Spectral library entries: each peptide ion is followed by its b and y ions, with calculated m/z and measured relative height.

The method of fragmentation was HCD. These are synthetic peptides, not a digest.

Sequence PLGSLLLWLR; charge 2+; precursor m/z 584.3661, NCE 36
peak 175.119 110 y1
peak 211.144 90 b2
peak 268.166 30 b3
peak 288.203 20 y2
peak 355.198 40 b4
peak 474.282 80 y3
peak 587.366 110 y4
peak 700.450 140 y5
peak 813.535 100 y6
peak 900.567 110 y7
peak 957.588 1000 y8
peak 1070.672 420 y9

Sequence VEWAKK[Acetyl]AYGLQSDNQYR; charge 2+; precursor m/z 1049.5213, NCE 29
peak 175.119 140 y1
peak 229.118 230 b2
peak 338.182 110 y2
peak 415.198 490 b3
peak 466.241 60 y3
peak 486.235 380 b4
peak 580.284 460 y4
peak 614.330 100 b5
peak 695.311 90 y5
peak 782.343 260 y6
peak 784.435 510 b6
peak 806.908 340 y13++
peak 842.426 250 y14++
peak 855.472 370 b7
peak 910.401 330 y7
peak 935.466 300 y15++
peak 999.987 50 y16++
peak 1018.536 210 b8
peak 1023.485 140 y8
peak 1080.507 910 y9
peak 1188.641 50 b10
peak 1243.570 800 y10
peak 1314.607 1000 y11
peak 1484.713 610 y12
peak 1518.759 60 b13
peak 1612.808 180 y13
peak 1683.845 60 y14

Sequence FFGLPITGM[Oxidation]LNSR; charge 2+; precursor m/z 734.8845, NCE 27
peak 262.151 10 y2
peak 295.144 230 b2
peak 352.166 1000 b3
peak 376.194 10 y3
peak 465.250 120 b4
peak 489.278 10 y4
peak 502.763 540 y9++
peak 559.305 40 y10++
peak 562.302 10 b5
peak 675.386 10 b6
peak 693.335 70 y6
peak 794.383 120 y7
peak 907.467 40 y8
peak 1004.519 950 y9
peak 1174.625 70 y11

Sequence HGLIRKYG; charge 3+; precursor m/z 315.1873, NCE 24
peak 195.088 150 b2
peak 239.103 150 y2
peak 289.182 250 b5++
peak 308.172 150 b3
peak 318.695 30 y5++
peak 353.230 730 b6++
peak 367.198 60 y3
peak 375.237 170 y6++
peak 403.748 1000 y7++
peak 421.256 80 b4
peak 434.761 50 b7++
peak 523.299 80 y4
peak 636.383 140 y5

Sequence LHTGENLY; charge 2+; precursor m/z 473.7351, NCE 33
peak 182.081 1000 y1
peak 251.150 490 b2
peak 269.635 20 b5++
peak 295.165 60 y2
peak 326.656 30 b6++
peak 352.198 170 b3
peak 409.219 50 b4
peak 538.262 240 b5
peak 652.305 890 b6
peak 765.389 240 b7

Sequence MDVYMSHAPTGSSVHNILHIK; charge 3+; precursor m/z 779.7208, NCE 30
peak 147.113 480 y1
peak 247.075 1000 b2
peak 260.197 420 y2
peak 346.143 740 b3
peak 397.256 390 y3
peak 437.767 510 y7++
peak 509.206 130 b4
peak 510.340 110 y4
peak 623.424 90 y5
peak 640.247 90 b5
peak 701.894 770 y13++
peak 805.942 590 y15++
peak 849.458 420 y16++
peak 857.869 140 b16++
peak 874.526 390 y7
peak 914.411 270 b17++
peak 914.978 540 y17++
peak 935.375 350 b8
peak 970.953 510 b18++
peak 996.510 160 y18++
peak 1039.483 450 b19++
peak 1402.780 630 y13

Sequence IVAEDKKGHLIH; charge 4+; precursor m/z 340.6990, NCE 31
peak 156.077 1000 y1
peak 213.160 30 b2
peak 260.156 40 y4++
peak 269.161 160 y2
peak 278.177 10 y7+++
peak 288.666 20 y5++
peak 316.519 20 y8+++
peak 352.714 40 y6++
peak 382.245 60 y3
peak 383.212 140 y10+++
peak 416.235 20 y11+++
peak 416.761 140 y7++
peak 474.275 150 y8++
peak 519.304 20 y4
peak 538.796 100 y9++
peak 574.315 220 y10++
peak 576.325 110 y5
peak 704.420 90 y6
peak 832.515 10 y7
peak 947.542 20 y8

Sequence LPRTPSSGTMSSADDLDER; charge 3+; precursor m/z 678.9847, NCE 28
peak 175.119 98 y1
peak 211.144 16 b2
peak 304.162 295 y2
peak 417.185 33 y7++
peak 419.188 131 y3
peak 449.243 279 b9++
peak 460.701 66 y8++
peak 504.217 82 y9++
peak 514.763 197 b10++
peak 532.273 148 y4
peak 558.279 213 b11++
peak 569.738 33 y10++
peak 601.795 33 b12++
peak 647.299 279 y5
peak 694.827 16 b14++
peak 739.410 82 b7
peak 752.341 66 b15++
peak 762.326 721 y6
peak 796.431 180 b8
peak 833.364 623 y7
peak 897.479 558 b9
peak 920.396 771 y8
peak 961.431 66 y18++
peak 1007.428 1000 y9
peak 1028.519 213 b10
peak 1115.551 66 b11
peak 1138.468 148 y10

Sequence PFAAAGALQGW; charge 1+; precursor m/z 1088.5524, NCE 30
peak 205.097 90 y1
peak 245.128 320 b2
peak 262.119 30 y2
peak 316.166 690 b3
peak 387.203 590 b4
peak 390.177 120 y3
peak 458.240 400 b5
peak 503.261 60 y4
peak 515.261 550 b6
peak 586.298 1000 b7
peak 631.320 50 y6
peak 699.382 320 b8
peak 702.357 60 y7
peak 773.394 30 y8
peak 827.441 150 b9
peak 884.462 50 b10

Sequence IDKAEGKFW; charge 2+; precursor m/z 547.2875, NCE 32
peak 205.097 880 y1
peak 229.118 180 b2
peak 352.166 600 y2
peak 428.250 380 b4
peak 433.232 1000 y7++
peak 445.243 120 b8++
peak 480.261 170 y3
peak 490.745 810 y8++
peak 537.282 380 y4
peak 557.293 160 b5
peak 614.314 110 b6
peak 666.325 360 y5
peak 737.362 880 y6
peak 742.409 230 b7
peak 865.457 340 y7
peak 889.478 270 b8
peak 980.484 410 y8